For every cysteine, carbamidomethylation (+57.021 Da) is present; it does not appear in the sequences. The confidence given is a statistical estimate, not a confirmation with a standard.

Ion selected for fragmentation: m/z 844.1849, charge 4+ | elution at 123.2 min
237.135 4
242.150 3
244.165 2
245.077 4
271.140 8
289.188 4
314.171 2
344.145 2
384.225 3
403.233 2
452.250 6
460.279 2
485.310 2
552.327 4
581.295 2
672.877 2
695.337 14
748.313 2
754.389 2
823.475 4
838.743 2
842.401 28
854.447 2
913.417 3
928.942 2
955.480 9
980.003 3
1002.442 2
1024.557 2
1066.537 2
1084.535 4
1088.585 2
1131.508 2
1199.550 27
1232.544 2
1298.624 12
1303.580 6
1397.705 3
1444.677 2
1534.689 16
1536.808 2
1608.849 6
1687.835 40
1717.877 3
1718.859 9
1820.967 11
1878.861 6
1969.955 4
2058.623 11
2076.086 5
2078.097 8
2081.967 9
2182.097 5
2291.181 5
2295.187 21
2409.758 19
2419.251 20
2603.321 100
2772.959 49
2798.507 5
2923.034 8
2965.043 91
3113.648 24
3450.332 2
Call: RGLPQLGTLGAGNHYAEIQVVDEIFNEYAAK
Match confidence: very likely, 90%
Chemical formula: C151H233N41O47 | Calculated mass: 3372.7103 Da | Precursor mass error: +0.1 ppm | Matched intensity: 26% | Bond coverage: 12 of 30 | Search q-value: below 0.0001 | Neutral mass: 3372.710 Da | Stretches of unproven order: R1-Q5, L6-T8, L9-Q19, A29-K31
Annotation: internal LGA 242.15; y3 289.19; internal AEI 314.17; internal VDE 344.15; b8-H2O 2+ 403.23; y4 452.25; b9-NH3 2+ 460.28; b5 552.33; y5 581.30; y6 695.34; y13-H2O 2+ 754.39; b8 823.48; y7 842.40; y8 955.48; b19-H2O 2+ 980.00; y9-H2O 1066.54; y9 1084.54; y10 1199.55; y11 1298.62; y12 1397.71; b17-H2O 1717.88; b17-NH3 1718.86; b20 2076.09; b23 2419.25

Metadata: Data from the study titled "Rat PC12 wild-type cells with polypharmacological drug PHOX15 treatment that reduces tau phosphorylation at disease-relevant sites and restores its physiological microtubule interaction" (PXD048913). The sample comes from Rattus norvegicus. Digested with trypsin. Tandem mass spectra were obtained on Q Exactive.